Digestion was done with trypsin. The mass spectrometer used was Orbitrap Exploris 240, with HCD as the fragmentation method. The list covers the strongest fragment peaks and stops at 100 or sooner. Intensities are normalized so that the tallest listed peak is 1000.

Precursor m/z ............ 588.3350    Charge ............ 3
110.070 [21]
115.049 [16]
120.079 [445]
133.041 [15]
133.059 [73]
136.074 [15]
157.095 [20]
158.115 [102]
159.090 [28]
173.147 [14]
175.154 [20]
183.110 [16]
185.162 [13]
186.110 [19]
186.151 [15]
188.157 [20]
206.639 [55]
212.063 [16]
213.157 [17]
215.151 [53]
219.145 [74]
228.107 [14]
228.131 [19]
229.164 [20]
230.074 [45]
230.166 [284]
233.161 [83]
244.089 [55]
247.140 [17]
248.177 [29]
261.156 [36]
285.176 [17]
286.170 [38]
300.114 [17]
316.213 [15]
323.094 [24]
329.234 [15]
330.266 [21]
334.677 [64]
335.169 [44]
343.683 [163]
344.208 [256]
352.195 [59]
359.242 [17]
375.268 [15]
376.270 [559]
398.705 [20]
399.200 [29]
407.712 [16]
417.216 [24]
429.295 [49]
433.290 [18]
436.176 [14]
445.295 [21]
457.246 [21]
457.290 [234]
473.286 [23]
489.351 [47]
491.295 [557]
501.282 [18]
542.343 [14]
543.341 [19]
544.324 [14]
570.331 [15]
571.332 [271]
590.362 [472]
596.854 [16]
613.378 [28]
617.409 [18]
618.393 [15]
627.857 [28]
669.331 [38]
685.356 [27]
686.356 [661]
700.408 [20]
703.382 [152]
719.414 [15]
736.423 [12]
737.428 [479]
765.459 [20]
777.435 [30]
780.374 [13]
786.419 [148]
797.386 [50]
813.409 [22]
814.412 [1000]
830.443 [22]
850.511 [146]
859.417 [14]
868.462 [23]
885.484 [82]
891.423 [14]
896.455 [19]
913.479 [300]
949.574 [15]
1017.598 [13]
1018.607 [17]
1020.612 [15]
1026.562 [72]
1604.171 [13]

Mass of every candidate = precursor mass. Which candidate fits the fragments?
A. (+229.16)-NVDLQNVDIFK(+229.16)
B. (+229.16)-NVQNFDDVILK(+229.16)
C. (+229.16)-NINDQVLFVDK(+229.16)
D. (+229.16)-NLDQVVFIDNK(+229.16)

Candidate C.

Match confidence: 0.99
Peak labels: 376.270 is y1, 491.295 is y2, 590.362 is y3, 737.428 is y4, 850.511 is y5, 949.574 is y6, 344.208 is b1, 457.290 is b2, 571.332 is b3, 686.356 is b4, 814.412 is b5, 913.479 is b6, 1026.562 is b7, 359.242 is y1-NH3, 473.286 is y2-H2O, 719.414 is y4-H2O, 669.331 is b4-NH3, 797.386 is b5-NH3, 896.455 is b6-NH3, 316.213 is a1, 429.295 is a2, 543.341 is a3, 786.419 is a5, 885.484 is a6, 185.162 is internal-VL-CO, 213.157 is internal-VL, 219.145 is internal-FV-CO, 228.131 is internal-IN, 230.074 is internal-ND, 233.161 is internal-LF-CO, 244.089 is internal-DQ, 247.140 is internal-FV, 261.156 is internal-LF, 120.079 is immonium F, 230.166 is cleaved tag